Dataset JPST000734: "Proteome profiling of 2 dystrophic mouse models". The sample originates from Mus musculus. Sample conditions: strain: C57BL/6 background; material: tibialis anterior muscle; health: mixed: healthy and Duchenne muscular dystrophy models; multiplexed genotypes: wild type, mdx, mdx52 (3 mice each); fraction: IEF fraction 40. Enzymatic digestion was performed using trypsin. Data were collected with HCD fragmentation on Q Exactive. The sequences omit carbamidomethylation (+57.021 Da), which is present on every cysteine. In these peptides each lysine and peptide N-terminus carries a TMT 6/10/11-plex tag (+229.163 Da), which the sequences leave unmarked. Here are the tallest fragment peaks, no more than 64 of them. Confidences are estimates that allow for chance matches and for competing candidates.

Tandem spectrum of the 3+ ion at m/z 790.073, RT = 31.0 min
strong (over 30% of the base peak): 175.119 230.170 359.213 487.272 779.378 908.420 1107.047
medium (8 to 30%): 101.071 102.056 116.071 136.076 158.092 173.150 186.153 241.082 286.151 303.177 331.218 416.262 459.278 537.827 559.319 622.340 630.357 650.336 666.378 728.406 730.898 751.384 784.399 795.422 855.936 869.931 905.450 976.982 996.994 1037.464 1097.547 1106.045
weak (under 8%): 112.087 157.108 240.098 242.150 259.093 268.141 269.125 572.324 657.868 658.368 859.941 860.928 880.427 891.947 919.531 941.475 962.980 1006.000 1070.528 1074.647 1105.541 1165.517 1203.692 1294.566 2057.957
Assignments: 101.071 -> immonium Q; 102.056 -> immonium E; 112.087 -> immonium R-NH3; 136.076 -> immonium Y; 157.108 -> y1-H2O; 158.092 -> y1-NH3; 175.119 -> y1; 230.170 -> intact tag; 241.082 -> int(EE-H2O); 242.150 -> int(LQ); 259.093 -> int(EE); 286.151 -> y2-NH3; 303.177 -> y2; 331.218 -> a1; 359.213 -> b1; 416.262 -> y3; 459.278 -> a2; 487.272 -> b2; 537.827 -> y7^2; 559.319 -> y4; 622.340 -> a3; 630.357 -> y5; 650.336 -> b3; 657.868 -> y9-NH3^2; 658.368 -> y9-NH3^2 M+1; 666.378 -> y9^2; 730.898 -> y10^2; 751.384 -> a4; 779.378 -> b4; 784.399 -> prec-NH3^3; 795.422 -> y11^2; 859.941 -> y12^2; 860.928 -> b10-H2O^2; 869.931 -> b10^2; 880.427 -> a5; 905.450 -> b11^2; 908.420 -> b5; 941.475 -> y13^2; 976.982 -> b12^2; 996.994 -> y14-NH3^2; 1037.464 -> b6; 1074.647 -> y7; 1097.547 -> b14^2; 1165.517 -> b7; 1203.692 -> y8; 1294.566 -> b8
Leading candidate: EQYEEEQESKAE(me)LQR - fairly high
Modifications: methylation on E12
Formula: C95[13C]8H164N24[15N]2O37
Matched intensity: 81%
Organism: Mus musculus
Measured neutral mass: 2367.197 Da